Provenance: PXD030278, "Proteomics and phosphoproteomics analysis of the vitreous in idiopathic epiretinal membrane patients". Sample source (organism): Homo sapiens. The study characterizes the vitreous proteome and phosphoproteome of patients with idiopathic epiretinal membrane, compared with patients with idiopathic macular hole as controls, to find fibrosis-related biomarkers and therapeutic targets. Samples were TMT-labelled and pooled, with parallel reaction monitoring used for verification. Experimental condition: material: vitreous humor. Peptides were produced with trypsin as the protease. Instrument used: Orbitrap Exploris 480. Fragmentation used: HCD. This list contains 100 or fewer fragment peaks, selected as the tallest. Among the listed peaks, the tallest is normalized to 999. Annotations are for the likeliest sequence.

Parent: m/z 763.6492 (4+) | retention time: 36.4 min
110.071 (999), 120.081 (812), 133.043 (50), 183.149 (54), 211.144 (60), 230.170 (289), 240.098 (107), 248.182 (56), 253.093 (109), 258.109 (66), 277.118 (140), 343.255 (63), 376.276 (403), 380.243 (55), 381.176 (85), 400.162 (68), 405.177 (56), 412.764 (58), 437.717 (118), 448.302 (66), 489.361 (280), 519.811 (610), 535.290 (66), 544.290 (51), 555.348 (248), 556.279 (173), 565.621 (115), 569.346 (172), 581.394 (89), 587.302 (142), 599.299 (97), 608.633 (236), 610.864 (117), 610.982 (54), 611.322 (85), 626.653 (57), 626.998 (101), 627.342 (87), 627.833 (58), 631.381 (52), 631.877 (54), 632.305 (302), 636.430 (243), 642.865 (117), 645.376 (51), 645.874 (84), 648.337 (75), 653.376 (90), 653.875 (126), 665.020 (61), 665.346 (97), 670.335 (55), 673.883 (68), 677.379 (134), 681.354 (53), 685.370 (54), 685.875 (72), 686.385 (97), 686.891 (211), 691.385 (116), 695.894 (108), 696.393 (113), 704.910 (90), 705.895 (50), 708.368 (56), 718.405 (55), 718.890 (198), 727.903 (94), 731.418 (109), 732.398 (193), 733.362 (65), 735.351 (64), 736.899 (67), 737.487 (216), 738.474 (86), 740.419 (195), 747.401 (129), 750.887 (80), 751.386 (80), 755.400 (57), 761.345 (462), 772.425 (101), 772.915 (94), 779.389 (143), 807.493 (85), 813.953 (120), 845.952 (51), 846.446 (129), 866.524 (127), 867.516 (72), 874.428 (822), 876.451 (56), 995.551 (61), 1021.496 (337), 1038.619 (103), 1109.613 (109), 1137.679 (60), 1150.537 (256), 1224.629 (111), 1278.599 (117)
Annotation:
376.28 → y1
489.36 → y2
636.43 → y3
737.49 → y4
866.52 → y5
995.55 → y6
1109.61 → y7
1224.63 → y8
681.35 → y9 2+
343.26 → b1
412.76 → b5 2+
1038.62 → b7
519.81 → b7 2+
1137.68 → b8
569.35 → b8 2+
736.90 → b11 2+
772.43 → b12 2+
845.95 → b13 2+
648.34 → b15 3+
581.39 → b3-NH3
807.49 → b5-NH3
400.16 → internal FHD
110.07 → imm(H)
120.08 → imm(F)
230.17 → tag ion
First choice: [TMT6plex]-LVRPEVDVMCTAFHDNEETFLK[TMT6plex]
Estimated confidence: near certain, 99%
Not ruled out: none close
Precursor mass error: +2.2 ppm
Share of listed intensity explained: 37%
Protein's organism: Homo sapiens
Observed mass: 3050.568 Da
Residues whose order the peaks leave open: V2-E5, V6-D7, M9-T11